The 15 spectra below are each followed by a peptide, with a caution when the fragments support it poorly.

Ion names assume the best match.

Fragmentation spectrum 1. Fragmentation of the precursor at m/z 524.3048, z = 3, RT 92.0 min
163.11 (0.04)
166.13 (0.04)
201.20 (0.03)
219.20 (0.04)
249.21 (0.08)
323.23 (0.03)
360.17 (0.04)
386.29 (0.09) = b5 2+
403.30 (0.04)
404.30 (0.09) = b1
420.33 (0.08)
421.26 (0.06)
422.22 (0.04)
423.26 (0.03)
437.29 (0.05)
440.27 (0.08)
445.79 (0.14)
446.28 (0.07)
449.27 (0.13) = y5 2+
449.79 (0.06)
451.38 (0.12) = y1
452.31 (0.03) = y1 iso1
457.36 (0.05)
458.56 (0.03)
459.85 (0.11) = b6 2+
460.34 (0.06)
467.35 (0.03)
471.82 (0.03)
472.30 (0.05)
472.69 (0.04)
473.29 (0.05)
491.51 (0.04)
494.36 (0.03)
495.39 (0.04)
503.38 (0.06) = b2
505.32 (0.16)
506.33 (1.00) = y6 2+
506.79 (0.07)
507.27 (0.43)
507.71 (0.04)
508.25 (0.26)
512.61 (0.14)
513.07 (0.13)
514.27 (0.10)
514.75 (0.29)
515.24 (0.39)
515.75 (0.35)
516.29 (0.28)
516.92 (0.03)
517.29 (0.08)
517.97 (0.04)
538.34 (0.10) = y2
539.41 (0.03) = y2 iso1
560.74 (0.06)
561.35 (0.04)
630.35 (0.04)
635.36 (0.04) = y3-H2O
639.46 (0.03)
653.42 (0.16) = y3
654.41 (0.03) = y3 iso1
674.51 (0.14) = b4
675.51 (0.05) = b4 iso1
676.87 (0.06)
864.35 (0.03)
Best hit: (itraq8)-VVGNPFDSK(itraq8)
Match confidence: 99%
Chemical formula: C57[13C]14H115N17[15N]2O20
Bonds covered: 8 of 8
Protein: Aldehyde dehydrogenase, mitochondrial (ALDH2, P05091)
Location: 347-355
Organism: Homo sapiens
Neutral mass: 1569.893 Da

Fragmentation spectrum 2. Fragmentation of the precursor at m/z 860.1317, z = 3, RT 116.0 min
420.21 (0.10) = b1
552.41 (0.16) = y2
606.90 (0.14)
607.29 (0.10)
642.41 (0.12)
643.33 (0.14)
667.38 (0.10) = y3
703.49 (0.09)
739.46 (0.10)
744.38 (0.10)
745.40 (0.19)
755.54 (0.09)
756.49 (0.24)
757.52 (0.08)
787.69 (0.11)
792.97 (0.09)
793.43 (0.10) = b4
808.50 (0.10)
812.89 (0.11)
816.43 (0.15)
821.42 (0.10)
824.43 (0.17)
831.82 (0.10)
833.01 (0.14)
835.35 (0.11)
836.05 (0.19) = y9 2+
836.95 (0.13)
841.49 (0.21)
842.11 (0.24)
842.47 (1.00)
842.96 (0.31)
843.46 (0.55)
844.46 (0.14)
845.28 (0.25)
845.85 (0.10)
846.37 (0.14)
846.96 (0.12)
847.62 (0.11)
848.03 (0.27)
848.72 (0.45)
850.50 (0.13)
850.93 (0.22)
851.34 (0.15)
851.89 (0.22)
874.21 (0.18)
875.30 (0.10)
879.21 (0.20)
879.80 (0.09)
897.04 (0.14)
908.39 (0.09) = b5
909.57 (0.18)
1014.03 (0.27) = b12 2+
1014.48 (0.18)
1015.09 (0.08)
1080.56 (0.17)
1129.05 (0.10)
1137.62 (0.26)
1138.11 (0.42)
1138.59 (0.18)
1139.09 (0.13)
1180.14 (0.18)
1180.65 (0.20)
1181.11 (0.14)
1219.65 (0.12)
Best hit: (itraq8)-DIMEDTIEDK(itraq8)LDTK(itraq8)
Match confidence: 90%
Chemical formula: C90[13C]21H188N25[15N]3O38S
Bonds covered: 5 of 13
Protein: Syntaxin-binding protein 1 (STXBP1, P61764)
Location: 484-497
Organism: Homo sapiens
Neutral mass: 2577.373 Da

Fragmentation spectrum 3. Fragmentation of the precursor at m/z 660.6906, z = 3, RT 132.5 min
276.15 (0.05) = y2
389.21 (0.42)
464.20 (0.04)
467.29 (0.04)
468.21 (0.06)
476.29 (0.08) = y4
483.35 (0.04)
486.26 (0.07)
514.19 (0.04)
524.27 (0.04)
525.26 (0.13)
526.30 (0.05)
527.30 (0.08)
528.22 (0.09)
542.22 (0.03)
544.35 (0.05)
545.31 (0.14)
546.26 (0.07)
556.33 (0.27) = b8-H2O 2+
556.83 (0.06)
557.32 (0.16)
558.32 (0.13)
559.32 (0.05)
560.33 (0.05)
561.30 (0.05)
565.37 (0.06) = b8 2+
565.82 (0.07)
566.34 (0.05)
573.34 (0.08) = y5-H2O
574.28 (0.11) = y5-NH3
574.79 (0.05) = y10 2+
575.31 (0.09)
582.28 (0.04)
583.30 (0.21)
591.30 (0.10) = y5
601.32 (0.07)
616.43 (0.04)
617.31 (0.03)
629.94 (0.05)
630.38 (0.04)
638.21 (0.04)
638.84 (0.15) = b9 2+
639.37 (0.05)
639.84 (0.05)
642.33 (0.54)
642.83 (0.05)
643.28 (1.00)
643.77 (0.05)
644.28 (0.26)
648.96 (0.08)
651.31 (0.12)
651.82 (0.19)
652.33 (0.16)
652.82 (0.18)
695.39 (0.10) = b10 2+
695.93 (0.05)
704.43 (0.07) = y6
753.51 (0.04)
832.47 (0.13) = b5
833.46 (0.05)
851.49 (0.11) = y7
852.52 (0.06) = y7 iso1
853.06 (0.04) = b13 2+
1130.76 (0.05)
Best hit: (itraq8)-VVEEAPSIFLDAETR
Match confidence: 90%
Chemical formula: C81[13C]7H142N21[15N]O29
Bonds covered: 6 of 14
Protein: Propionyl-CoA carboxylase alpha chain, mitochondrial (PCCA, P05165)
Location: 299-313
Organism: Homo sapiens
Neutral mass: 1979.050 Da

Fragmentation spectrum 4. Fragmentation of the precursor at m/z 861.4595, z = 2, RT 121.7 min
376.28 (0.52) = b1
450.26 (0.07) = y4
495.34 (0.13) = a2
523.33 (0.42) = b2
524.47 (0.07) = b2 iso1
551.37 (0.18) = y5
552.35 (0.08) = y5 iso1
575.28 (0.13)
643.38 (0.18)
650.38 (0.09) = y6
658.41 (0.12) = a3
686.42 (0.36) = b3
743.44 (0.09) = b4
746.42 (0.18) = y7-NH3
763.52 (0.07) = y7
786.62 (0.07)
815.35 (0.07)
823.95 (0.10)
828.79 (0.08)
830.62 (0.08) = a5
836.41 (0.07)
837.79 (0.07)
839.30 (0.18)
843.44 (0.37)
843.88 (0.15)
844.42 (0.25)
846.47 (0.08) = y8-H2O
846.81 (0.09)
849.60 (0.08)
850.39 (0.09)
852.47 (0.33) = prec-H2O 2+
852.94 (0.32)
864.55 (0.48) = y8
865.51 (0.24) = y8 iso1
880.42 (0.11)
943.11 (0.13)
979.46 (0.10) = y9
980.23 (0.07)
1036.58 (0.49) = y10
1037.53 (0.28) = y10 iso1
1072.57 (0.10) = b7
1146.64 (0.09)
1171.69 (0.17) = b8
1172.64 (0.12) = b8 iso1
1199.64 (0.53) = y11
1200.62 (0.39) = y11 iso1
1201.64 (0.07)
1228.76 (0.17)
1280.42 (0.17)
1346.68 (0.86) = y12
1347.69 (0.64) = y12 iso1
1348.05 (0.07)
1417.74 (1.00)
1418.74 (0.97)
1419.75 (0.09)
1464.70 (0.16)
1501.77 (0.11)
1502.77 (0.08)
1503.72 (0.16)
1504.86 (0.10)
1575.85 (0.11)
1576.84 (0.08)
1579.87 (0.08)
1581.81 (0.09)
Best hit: (itraq8)-AFYGDTLVTGFAR
Match confidence: 99%
Chemical formula: C73[13C]7H120N19[15N]O22
Bonds covered: 9 of 12
Protein: Methylcrotonoyl-CoA carboxylase beta chain, mitochondrial (MCCC2, Q9HCC0)
Location: 349-361
Organism: Homo sapiens
Neutral mass: 1720.904 Da

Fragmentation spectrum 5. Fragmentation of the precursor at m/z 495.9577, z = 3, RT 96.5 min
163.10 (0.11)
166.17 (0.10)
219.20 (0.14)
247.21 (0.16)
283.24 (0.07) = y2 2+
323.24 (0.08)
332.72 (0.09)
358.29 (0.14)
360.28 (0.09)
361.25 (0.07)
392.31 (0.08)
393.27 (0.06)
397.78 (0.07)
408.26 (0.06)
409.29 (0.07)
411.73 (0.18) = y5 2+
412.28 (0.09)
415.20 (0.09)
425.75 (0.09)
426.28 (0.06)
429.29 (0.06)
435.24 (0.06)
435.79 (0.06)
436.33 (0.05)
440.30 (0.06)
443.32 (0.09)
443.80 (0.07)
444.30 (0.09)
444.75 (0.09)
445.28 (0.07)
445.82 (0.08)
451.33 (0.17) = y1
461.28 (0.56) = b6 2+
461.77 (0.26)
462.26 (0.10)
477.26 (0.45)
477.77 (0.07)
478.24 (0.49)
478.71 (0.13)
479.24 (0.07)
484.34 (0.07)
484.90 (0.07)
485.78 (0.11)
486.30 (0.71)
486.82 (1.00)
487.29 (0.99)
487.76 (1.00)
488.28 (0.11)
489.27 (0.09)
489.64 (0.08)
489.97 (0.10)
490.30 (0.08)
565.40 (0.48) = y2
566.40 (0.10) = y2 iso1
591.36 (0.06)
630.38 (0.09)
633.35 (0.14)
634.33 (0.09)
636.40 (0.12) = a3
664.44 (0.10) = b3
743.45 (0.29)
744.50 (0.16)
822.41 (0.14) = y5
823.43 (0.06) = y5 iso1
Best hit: (itraq8)-FPDVTGNK(itraq8)
Match confidence: 35%
Could also be: (itraq8)-SLMWVNK(itraq8) (20%); (itraq8)-M(ox)IVQENK(itraq8) (15%)
Neutral mass: 1484.851 Da

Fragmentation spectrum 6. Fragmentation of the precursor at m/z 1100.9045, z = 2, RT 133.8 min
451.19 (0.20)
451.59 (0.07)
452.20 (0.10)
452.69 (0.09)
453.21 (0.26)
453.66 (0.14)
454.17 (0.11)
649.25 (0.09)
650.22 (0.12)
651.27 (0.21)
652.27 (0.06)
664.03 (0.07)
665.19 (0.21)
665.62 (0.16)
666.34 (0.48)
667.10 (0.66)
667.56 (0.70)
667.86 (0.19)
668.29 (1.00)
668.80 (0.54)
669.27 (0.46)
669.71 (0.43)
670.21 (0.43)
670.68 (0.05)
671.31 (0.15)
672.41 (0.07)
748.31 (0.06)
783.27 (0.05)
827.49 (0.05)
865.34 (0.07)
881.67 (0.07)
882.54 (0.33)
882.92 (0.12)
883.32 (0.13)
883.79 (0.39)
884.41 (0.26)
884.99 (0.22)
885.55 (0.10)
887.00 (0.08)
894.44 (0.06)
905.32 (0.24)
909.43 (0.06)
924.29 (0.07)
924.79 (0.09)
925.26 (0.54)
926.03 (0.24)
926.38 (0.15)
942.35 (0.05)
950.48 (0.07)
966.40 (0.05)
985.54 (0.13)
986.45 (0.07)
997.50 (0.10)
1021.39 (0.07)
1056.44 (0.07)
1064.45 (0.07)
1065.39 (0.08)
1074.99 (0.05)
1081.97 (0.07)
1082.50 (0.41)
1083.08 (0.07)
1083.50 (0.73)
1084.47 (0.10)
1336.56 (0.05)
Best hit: unknown
Neutral mass: 2199.794 Da

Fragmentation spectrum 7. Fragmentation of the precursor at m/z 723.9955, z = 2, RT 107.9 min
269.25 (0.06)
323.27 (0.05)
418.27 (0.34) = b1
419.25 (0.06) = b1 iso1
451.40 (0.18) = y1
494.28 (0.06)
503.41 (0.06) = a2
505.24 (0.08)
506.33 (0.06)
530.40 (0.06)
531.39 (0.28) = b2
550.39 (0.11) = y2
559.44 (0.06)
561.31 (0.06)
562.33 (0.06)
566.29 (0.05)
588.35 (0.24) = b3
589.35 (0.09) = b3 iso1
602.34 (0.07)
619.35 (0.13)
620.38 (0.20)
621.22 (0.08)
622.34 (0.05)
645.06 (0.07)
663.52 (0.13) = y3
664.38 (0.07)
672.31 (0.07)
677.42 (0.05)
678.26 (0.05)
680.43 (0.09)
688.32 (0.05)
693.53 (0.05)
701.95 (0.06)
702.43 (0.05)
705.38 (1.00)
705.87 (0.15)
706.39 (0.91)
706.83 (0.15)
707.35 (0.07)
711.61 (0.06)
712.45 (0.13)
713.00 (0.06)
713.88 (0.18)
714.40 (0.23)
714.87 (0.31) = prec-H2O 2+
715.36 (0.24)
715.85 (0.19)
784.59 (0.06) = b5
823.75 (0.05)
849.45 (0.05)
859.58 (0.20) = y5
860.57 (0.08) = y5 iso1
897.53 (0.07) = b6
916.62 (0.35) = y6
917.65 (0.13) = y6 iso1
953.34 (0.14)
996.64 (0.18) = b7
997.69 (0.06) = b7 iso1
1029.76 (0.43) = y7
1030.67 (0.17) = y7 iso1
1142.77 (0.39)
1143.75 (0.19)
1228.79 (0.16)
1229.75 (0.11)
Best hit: (itraq8)-LLGPVLVK(itraq8)
Match confidence: 80%
Neutral mass: 1445.976 Da

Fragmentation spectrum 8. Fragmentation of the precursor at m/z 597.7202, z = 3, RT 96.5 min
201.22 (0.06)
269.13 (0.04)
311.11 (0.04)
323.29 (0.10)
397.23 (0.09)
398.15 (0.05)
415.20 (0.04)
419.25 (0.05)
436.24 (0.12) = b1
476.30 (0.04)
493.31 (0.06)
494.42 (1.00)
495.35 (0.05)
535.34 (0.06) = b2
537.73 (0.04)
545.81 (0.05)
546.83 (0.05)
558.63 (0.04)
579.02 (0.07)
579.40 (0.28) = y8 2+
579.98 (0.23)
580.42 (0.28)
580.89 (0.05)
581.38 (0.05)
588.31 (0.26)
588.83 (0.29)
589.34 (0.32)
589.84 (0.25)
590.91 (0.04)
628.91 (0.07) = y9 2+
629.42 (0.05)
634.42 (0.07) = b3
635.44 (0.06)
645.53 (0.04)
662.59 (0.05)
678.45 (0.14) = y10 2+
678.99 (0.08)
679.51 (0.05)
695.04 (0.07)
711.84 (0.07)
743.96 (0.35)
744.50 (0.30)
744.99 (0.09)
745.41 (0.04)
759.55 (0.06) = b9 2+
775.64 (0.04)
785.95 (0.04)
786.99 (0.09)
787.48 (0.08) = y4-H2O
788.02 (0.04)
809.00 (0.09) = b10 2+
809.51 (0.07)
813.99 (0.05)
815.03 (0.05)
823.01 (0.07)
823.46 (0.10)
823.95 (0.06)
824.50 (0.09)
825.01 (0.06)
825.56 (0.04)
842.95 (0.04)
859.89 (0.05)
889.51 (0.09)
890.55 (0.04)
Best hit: (itraq8)-MVVPAALK(itraq8)VVR
Match confidence: 80%
Neutral mass: 1790.139 Da

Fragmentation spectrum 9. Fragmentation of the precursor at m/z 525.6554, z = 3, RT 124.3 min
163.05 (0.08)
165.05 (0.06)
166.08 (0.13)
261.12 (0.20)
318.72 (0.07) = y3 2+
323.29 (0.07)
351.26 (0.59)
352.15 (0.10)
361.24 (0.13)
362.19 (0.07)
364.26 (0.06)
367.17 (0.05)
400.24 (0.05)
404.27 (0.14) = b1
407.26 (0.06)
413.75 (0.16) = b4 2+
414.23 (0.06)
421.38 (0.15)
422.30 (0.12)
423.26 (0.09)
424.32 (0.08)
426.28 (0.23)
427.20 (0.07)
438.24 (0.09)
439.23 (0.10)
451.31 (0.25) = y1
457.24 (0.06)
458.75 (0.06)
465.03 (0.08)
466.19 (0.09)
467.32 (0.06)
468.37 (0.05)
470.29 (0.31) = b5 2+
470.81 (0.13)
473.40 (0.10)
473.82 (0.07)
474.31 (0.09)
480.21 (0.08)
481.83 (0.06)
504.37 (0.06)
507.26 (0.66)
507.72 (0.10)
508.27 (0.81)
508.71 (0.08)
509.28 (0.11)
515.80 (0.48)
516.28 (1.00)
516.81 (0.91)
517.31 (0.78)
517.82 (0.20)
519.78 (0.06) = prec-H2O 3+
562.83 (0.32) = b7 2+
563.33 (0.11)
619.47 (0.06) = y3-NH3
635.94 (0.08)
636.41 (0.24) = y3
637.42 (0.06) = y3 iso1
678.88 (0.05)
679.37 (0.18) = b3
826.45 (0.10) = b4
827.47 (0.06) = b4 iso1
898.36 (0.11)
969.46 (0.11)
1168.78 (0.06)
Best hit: (itraq8)-VFQFLNAK(itraq8)
Match confidence: 75%
Neutral mass: 1573.944 Da

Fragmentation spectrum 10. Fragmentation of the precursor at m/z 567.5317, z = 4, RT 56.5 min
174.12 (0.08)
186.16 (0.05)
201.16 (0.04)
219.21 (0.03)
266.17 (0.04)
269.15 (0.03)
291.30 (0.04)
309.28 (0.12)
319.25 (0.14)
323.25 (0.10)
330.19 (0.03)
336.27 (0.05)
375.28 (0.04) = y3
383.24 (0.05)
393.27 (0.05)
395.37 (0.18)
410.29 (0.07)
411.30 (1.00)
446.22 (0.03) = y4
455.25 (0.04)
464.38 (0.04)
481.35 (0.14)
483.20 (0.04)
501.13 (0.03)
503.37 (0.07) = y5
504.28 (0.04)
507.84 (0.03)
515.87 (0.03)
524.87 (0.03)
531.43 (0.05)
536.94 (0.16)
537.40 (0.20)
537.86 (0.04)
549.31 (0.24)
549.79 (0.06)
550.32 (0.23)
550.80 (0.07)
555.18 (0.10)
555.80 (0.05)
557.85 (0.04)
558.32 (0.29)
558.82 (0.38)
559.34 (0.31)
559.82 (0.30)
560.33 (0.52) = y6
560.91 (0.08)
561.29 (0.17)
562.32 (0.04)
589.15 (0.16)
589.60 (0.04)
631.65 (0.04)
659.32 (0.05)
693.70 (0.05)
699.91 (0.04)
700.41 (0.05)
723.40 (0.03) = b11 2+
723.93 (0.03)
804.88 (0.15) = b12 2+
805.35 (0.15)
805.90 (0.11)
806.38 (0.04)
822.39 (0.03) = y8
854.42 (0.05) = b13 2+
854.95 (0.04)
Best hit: (itraq8)-NAHSATTWSGQYVGGAEAR
Match confidence: 90%
Chemical formula: C90[13C]7H147N30[15N]O32
Bonds covered: 6 of 18
Protein: Streptavidin (P22629)
Location: 109-127
Organism: Streptomyces avidinii
Neutral mass: 2266.098 Da

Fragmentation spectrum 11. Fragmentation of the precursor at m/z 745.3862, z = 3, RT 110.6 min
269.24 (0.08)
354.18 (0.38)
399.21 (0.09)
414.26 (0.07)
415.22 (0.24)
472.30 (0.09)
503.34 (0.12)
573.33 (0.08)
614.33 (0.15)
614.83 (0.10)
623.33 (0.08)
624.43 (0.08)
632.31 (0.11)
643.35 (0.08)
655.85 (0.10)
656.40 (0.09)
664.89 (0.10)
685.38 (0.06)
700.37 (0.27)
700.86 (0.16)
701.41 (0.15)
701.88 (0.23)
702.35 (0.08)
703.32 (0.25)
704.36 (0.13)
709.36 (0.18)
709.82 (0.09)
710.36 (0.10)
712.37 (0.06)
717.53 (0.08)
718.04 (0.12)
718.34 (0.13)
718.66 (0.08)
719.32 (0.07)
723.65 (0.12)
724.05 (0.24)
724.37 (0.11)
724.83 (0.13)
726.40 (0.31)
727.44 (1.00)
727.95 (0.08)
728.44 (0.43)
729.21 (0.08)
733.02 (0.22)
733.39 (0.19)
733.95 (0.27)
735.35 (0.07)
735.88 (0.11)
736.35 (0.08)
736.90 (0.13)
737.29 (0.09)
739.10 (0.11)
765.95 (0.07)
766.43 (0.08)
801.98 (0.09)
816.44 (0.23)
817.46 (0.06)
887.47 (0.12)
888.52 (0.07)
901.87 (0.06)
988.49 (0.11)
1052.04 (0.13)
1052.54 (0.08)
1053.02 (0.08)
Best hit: no confident match
Neutral mass: 2233.137 Da

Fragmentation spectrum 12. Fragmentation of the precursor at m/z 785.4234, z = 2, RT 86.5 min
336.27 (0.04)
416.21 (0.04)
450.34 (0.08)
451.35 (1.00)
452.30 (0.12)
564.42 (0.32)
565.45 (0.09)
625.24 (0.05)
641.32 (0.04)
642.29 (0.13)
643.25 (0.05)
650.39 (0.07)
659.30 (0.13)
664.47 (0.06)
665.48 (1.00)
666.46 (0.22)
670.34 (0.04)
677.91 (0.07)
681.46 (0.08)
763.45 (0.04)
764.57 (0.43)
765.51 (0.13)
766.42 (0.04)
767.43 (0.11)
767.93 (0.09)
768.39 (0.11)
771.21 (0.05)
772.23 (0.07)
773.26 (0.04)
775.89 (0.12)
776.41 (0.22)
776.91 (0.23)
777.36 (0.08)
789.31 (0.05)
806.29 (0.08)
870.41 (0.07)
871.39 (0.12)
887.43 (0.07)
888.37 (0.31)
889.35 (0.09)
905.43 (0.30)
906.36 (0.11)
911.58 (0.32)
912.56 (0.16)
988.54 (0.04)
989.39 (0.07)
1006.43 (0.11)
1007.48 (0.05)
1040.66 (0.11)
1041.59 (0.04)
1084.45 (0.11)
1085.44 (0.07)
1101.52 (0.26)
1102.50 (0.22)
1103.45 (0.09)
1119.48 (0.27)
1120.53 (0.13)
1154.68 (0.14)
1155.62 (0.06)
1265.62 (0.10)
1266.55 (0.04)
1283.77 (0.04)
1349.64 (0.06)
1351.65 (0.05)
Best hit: unidentified
Neutral mass: 1568.832 Da

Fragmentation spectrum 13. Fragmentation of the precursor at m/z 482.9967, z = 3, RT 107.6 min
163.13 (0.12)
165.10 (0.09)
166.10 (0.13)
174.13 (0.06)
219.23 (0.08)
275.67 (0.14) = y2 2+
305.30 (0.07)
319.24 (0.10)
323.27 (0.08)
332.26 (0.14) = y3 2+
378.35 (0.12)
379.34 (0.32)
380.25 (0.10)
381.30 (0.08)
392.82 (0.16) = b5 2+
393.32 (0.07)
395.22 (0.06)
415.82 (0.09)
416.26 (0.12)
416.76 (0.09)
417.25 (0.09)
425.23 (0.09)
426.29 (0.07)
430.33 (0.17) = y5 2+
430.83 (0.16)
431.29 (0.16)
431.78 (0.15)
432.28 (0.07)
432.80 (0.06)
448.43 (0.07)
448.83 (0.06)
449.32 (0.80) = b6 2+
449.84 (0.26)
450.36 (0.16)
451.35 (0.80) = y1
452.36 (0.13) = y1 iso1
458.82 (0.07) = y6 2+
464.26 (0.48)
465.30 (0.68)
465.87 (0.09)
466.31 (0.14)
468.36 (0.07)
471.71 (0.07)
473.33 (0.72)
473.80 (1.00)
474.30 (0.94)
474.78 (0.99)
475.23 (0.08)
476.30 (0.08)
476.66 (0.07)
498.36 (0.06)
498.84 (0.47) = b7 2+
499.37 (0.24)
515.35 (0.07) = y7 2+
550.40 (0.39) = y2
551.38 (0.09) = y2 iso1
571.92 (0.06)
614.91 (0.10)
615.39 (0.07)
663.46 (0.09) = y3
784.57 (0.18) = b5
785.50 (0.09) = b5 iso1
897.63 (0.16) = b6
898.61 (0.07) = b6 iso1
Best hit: (itraq8)-LLGPVLVK(itraq8)
Match confidence: 90%
Chemical formula: C55[13C]14H123N15[15N]2O15
Bonds covered: 6 of 7
Protein: Prefoldin subunit 6 (PFDN6, O15212)
Location: 59-66
Organism: Homo sapiens
Neutral mass: 1445.968 Da

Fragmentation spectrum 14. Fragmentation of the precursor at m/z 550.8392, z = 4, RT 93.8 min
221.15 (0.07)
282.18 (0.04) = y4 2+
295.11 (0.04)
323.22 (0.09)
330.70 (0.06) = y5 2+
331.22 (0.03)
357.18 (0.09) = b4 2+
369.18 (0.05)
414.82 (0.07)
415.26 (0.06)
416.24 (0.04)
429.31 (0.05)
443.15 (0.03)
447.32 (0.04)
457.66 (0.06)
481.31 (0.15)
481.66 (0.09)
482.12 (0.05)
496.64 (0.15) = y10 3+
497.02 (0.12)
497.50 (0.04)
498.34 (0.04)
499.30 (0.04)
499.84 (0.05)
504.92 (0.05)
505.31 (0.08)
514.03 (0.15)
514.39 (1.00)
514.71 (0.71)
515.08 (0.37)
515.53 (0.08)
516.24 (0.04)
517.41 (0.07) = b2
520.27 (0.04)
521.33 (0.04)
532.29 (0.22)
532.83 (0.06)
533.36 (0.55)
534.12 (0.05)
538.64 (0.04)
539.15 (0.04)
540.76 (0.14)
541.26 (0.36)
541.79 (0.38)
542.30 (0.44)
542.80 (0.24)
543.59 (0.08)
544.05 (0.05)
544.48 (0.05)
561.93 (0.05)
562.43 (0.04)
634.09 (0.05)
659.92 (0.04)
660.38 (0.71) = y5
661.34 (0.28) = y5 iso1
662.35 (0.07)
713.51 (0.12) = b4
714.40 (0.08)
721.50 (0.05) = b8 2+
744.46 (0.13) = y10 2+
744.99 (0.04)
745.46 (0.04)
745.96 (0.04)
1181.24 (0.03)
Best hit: (itraq8)-VLPVPQK(itraq8)AVPYPQR
Match confidence: 50%
Neutral mass: 2199.328 Da

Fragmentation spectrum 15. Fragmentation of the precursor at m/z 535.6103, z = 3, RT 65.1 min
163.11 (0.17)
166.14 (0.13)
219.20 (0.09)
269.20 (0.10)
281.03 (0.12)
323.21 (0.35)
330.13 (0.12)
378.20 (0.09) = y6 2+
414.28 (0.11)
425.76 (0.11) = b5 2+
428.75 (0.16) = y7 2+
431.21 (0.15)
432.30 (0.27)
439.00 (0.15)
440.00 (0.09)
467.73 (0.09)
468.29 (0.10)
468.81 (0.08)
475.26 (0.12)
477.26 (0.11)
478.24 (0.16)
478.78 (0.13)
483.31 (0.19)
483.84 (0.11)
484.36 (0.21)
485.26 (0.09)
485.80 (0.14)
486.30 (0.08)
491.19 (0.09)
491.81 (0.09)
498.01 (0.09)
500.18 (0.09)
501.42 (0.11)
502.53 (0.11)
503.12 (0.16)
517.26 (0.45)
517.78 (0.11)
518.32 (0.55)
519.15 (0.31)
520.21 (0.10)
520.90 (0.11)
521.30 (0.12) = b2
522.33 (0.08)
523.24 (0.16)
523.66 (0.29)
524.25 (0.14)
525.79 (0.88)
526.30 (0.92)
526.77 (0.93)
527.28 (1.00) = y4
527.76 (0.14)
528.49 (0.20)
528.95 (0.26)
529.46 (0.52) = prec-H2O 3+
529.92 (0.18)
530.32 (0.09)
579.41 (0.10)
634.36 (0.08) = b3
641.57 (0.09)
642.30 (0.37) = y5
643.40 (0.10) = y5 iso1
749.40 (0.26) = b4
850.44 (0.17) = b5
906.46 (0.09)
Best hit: (itraq8)-SELDTIDSQHR
Match confidence: 90%
Chemical formula: C59[13C]7H109N20[15N]O25
Bonds covered: 6 of 10
Protein: Excitatory amino acid transporter 2 (SLC1A2, P43004)
Location: 499-509
Organism: Homo sapiens
Neutral mass: 1603.809 Da

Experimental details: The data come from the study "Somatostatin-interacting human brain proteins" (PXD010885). Biological source: Homo sapiens. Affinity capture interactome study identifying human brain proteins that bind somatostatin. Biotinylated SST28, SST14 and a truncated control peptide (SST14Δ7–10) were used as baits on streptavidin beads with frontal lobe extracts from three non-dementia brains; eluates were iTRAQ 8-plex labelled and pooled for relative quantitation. Streptavidin bead capture with biotinylated SST baits, acidic elution, TCEP reduction, 4-vinylpyridine alkylation, trypsin digestion, iTRAQ 8-plex labelling, pooled; C18 or high pH fractionation; nanoLC C18 on Orbitrap Fusion, SPS-MS3 (CID MS2, HCD MS3). Experimental condition: material: brain frontal lobe extract; clinical group: non-dementia postmortem; extract: streptavidin affinity capture eluate with biotinylated somatostatin peptide baits; mixed baits: SST28, SST14, SST14Δ7–10 control. Digested with trypsin. Acquired on Orbitrap Fusion ETD with CID. Fragment masses are of low resolution, good to about 0.5 m/z.